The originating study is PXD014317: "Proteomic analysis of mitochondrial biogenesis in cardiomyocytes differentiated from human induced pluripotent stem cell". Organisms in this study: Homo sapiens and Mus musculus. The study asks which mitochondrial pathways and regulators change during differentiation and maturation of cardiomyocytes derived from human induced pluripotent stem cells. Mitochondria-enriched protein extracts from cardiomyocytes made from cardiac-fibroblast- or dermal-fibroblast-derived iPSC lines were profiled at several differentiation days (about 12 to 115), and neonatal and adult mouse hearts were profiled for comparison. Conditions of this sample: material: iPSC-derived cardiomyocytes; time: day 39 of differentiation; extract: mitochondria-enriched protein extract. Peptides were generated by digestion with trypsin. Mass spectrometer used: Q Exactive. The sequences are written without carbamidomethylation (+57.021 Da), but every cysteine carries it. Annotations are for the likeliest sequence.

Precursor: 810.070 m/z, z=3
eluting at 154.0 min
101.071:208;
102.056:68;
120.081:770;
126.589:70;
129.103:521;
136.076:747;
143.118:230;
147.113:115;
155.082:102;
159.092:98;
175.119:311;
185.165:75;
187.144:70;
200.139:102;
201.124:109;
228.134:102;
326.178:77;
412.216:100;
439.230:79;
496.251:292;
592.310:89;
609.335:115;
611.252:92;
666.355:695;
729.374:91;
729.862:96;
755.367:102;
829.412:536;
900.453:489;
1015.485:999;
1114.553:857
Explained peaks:
- 1015.49: y9
- 1114.55: y10
- 120.08: imm(F)
- 136.08: imm(Y)
- 666.36: y6
- 829.41: y7
- 900.45: y8
- 175.12: y1
- 496.25: y4
- 101.07: imm(Q)
- 609.34: y5
- 755.37: b6
- 200.14: internal NI-CO
- 228.13: internal NI
- 592.31: b5
- 439.23: y3
- 326.18: b3-H2O
Matches:
1. TNKFTYGFQNIVDAYGIGTYR (very high)
Modifications: none
Calculated monoisotopic mass: 2427.1859 Da
Intensity explained: 78%
Neutral mass: 2427.188 Da
Residues the ladder does not order: T1-T5, G7-I11, T19-Y20